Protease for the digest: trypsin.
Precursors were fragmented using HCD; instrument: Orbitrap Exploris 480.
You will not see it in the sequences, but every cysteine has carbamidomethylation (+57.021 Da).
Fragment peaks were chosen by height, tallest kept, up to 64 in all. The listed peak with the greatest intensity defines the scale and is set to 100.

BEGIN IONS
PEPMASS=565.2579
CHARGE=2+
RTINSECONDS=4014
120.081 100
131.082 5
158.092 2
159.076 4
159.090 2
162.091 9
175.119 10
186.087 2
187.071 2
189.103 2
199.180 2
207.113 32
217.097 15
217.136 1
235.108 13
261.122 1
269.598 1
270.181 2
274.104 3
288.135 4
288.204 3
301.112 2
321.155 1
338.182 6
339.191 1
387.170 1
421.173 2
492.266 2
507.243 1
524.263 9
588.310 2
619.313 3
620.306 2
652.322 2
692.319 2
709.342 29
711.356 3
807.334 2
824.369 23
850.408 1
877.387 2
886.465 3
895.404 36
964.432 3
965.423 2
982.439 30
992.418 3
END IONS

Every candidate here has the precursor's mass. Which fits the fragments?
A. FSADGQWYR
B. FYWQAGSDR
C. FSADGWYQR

Best fit: A
The matched b and y ions number 10 for A, 2 for B and 8 for C.

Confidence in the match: very high, 99%
Interpreted peaks: 120.08 (F immonium), 131.08 (int SA-CO), 158.09 (y1-NH3), 159.08 (int SA), 159.09 (W immonium), 175.12 (y1), 186.09 (int GQ), 187.07 (int AD), 207.11 (a2), 217.10 (b2-H2O), 235.11 (b2), 274.10 (int SAD), 288.14 (b3-H2O), 301.11 (int DGQ), 321.16 (y2-NH3), 338.18 (y2), 421.17 (b4), 524.26 (y3), 652.32 (y4), 692.32 (y5-NH3), 709.34 (y5), 824.37 (y6), 895.40 (y7), 964.43 (y8-H2O), 982.44 (y8)